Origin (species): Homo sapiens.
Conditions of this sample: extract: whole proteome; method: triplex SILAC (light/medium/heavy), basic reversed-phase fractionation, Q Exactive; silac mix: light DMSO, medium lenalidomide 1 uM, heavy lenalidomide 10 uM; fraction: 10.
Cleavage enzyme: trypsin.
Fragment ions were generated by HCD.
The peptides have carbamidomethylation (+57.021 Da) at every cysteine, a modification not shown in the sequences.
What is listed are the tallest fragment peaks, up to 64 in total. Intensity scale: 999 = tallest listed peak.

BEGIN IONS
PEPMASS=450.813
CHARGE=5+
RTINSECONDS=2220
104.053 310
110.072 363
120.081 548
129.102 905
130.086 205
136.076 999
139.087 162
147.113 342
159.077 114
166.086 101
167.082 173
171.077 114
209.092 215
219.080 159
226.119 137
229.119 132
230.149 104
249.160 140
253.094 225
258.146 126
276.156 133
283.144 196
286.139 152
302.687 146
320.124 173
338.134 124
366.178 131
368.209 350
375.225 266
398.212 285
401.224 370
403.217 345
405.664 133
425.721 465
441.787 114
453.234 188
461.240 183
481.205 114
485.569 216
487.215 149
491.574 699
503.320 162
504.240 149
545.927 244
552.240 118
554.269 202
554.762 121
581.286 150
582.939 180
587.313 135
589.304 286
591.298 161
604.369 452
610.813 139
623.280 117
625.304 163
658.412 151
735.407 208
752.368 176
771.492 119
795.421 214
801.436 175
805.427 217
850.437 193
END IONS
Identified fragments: 104.053 is imm(M); 110.072 is imm(H); 129.102 is y1-18; 130.086 is y1-17; 136.076 is imm(Y); 147.113 is y1; 226.119 is b2-17; 229.119 is internal LD; 230.149 is internal TK; 253.094 is internal DH; 258.146 is y2-18; 276.156 is y2; 302.687 is y5^2; 366.178 is internal DHL; 368.209 is y6^2; 375.225 is y3; 425.721 is y7^2; 453.234 is y12^3; 461.240 is y8^2; 481.205 is internal DHLD; 487.215 is b4; 491.574 is y13^3; 503.320 is y4; 545.927 is y14^3; 554.269 is y10^2; 604.369 is y5; 610.813 is y11^2; 735.407 is y6; 850.437 is y7
Suggested sequence: NKEDQYDHLDAADMTKVEK
P(correct): 0.99
Elemental formula: C94H148N26O36S
Precursor neutral mass: 2249.029 Da
Residues the ladder does not order: N1-D4, D10-A11